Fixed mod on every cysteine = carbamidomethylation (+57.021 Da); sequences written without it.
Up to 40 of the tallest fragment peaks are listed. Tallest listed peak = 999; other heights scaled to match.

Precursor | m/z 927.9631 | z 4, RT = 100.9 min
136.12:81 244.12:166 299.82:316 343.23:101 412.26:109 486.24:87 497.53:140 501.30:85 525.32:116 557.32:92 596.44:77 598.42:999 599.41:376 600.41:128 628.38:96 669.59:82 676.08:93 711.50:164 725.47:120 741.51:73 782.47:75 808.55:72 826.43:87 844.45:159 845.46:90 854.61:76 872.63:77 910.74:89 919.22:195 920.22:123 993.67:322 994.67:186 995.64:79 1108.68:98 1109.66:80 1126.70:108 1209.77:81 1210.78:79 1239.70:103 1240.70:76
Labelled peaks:
* 501.30 = y4
* 598.42 = y5
* 299.82 = y5++
* 711.50 = y6
* 782.47 = y7
* 993.67 = y9
* 497.53 = y9++
* 1108.68 = y10
* 1209.77 = y11
* 919.22 = y18++
* 244.12 = b2
* 343.23 = b3
* 872.63 = b8
* 412.26 = b4-H2O
* 525.32 = b5-H2O
* 596.44 = b6-H2O
* 725.47 = b7-H2O
* 854.61 = b8-H2O
* 844.45 = a8
* 136.12 = Imm-Y
* 599.41 = y5 isotope
* 994.67 = y9 isotope
* 1109.66 = y10 isotope
Candidates, best first:
- DQVSIAEEGPIASAVEYIPTSAEAATDPNALPPQTR: 90%
PTMs: none; Calculated mass: 3707.8166 Da; Mass error: +1.8 ppm; Cleavages seen: 11 of 35; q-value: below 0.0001; Organism: Toxoplasma gondii; Neutral mass: 3707.823 Da; Order taken from the database: D1-Q2, S4-E8, G9-I18, P19-A25, P28-N29, P33-R36

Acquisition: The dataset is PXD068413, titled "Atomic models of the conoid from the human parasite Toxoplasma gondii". Derived from Toxoplasma gondii. Peptides were generated by digestion with trypsin. The instrument used was Orbitrap Eclipse. Low-resolution MS/MS; allow 0.5 m/z on fragment masses.